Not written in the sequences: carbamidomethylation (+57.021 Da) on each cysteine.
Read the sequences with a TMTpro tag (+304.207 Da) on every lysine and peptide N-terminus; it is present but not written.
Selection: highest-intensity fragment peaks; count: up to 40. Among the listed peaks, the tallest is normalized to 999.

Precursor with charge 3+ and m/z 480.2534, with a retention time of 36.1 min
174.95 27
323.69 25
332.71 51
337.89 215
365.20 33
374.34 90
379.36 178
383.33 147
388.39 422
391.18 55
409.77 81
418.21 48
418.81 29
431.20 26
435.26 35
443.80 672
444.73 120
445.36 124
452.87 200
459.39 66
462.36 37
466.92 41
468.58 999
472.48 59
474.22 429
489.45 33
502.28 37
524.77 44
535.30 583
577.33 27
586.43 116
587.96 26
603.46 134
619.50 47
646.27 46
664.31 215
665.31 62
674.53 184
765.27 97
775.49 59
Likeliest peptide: IANATEGSSER, probability 0.99
Elemental formula: C52[13C]7H100N16[15N]2O23 | Monoisotopic mass: 1437.7384 Da | Precursor mass error: -0.0 ppm | Cleavages seen: 7 of 10 | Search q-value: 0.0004 | Protein's organism: Mus musculus | Order taken from the database: G7-S8, S9-R11
Peak identities: 332.71 y6++, 337.89 b4++, 374.34 y7-H2O++ or y3-NH3+, 379.36 b5-H2O++, 383.33 y7++, 388.39 b5++, 391.18 y3+, 409.77 y8-H2O++, 418.21 b1+, 418.81 y8++, 443.80 b6-H2O++, 452.87 b6++, 474.22 prec-H2O+++, 489.45 b2+, 524.77 b8++, 535.30 y5+, 586.43 b3-NH3+, 603.46 b3+, 664.31 y6+, 665.31 y6+ iso1, 674.53 b4+, 765.27 y7+, 775.49 b5+

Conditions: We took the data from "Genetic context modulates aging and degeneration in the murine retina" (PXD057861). The sample derives from Mus musculus. Protein digestion was performed with trypsin. Data were collected with CID fragmentation on Orbitrap Eclipse. The fragment scans are low resolution (about ±0.5 m/z).